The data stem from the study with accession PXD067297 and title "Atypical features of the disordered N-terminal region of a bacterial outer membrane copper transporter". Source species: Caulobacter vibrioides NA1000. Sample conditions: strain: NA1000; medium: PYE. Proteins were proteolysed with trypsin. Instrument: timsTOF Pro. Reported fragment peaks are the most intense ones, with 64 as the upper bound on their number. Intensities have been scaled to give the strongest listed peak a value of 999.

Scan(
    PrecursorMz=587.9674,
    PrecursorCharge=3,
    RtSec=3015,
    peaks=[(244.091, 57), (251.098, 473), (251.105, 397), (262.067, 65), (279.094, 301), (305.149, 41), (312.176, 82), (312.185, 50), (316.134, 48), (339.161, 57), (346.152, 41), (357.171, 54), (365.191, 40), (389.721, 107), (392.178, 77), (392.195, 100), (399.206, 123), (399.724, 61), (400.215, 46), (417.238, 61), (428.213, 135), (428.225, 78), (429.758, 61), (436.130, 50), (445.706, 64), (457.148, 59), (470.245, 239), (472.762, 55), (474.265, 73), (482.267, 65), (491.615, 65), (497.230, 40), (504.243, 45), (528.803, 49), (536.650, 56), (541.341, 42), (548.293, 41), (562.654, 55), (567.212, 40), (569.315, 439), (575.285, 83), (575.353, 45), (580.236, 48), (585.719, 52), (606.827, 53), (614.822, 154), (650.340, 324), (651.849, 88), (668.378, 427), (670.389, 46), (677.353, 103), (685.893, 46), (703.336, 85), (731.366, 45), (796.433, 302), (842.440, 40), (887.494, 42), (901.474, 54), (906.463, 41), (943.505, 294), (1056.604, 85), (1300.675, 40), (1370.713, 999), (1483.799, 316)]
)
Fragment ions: 244.09: internal-AGD, 251.11: a2, 279.09: b2, 312.18: y2, 389.72: y7-18^2+, 392.18: b3, 399.21: y3, 470.25: y4, 504.24: internal-DIFQ, 528.80: y9^2+, 569.32: y5, 614.82: y11^2+, 650.34: y12^2+, 668.38: y6, 677.35: y13-17^2+, 796.43: y7, 943.51: y8, 1056.60: y9, 1370.71: y13, 1483.80: y14
Best match: DYIAAGDIFQVVASHR
Match confidence: confident, 99%
Modified residues: none; Molecular formula: C79H120N22O24; Share of listed intensity explained: 63%; Backbone bonds with an ion: 12 of 15; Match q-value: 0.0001; Protein match: Anthranilate synthase component 1 (trpE, A0A0H3C9J6); Species: Caulobacter vibrioides; Measured neutral mass: 1760.880 Da; Order not fixed by the main ion series: D1-Y2, G6-D7, H15-R16